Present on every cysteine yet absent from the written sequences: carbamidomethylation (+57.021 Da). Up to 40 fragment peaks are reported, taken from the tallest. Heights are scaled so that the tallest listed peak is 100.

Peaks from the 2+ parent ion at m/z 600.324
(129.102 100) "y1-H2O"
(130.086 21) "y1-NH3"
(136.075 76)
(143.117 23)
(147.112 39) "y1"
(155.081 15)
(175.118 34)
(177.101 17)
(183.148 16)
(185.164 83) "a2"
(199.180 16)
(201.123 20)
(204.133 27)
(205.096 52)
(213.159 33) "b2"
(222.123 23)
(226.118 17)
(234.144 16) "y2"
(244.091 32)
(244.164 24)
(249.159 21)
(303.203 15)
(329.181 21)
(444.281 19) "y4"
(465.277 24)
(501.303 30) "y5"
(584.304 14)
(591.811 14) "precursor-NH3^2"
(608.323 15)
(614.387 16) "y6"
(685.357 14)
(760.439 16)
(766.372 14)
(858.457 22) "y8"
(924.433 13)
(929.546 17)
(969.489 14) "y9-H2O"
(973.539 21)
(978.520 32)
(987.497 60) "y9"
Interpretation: VIEDELGPISK (strong, 90%)
Modified residues: none
Elemental formula: C53H90N12O19
Matched intensity: 43%
Bonds covered: 7 of 10
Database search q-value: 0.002
Species: Phaeodactylum tricornutum

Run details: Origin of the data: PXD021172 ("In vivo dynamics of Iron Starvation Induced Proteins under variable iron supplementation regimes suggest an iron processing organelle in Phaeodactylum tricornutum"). The sample material stems from Phaeodactylum tricornutum. Conditions of this sample: material: cells. Protein digestion was performed with trypsin. For these measurements the instrument was Q Exactive Plus.